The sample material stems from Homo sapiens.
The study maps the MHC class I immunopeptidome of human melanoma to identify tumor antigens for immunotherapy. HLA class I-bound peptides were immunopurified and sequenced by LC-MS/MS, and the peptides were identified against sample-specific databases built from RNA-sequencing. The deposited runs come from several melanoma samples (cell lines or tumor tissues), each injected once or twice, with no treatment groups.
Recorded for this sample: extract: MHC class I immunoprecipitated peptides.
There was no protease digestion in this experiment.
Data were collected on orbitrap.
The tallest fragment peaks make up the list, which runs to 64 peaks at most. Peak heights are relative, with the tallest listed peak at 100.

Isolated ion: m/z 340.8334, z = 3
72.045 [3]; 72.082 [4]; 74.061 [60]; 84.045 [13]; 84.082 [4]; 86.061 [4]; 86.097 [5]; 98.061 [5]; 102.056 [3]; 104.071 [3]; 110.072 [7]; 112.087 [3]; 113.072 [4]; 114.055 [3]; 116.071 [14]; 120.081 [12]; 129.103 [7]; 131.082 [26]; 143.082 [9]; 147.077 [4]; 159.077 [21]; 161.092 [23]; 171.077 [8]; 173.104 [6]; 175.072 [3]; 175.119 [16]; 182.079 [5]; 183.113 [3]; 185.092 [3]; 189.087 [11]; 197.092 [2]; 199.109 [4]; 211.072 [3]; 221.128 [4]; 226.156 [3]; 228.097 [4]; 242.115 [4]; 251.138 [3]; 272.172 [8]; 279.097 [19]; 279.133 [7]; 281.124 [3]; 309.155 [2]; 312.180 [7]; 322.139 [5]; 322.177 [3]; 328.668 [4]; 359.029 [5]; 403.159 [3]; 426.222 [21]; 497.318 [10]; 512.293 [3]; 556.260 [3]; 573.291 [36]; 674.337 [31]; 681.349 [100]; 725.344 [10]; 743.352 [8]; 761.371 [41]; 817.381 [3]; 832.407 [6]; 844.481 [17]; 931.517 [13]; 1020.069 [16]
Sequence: TSASTFNHR
How sure: confident, 99%
Other contenders: nothing close
Chemical formula: C42H65N15O15 | Calculated monoisotopic mass: 1019.4785 Da | Precursor error: -0.1 ppm | Bond coverage: 7 of 8 | Protein match: Sex comb on midleg-like protein 4 (SCML4, Q8N228) | Residues: 250-258 | Taxon: Homo sapiens | Stretches of unproven order: T1-S2
Peak assignments:
* 74.06 = a1
* 110.07 = immonium H
* 112.09 = immonium R-NH3
* 120.08 = immonium F
* 131.08 = int(SA-CO)
* 159.08 = int(SA)
* 161.09 = a2
* 171.08 = b2-H2O
* 175.12 = y1
* 189.09 = b2
* 242.12 = b3-H2O
* 312.18 = y2
* 328.67 = y5-H2O²⁺
* 426.22 = y3
* 556.26 = y4-NH3
* 573.29 = y4
* 674.34 = y5
* 761.37 = y6
* 832.41 = y7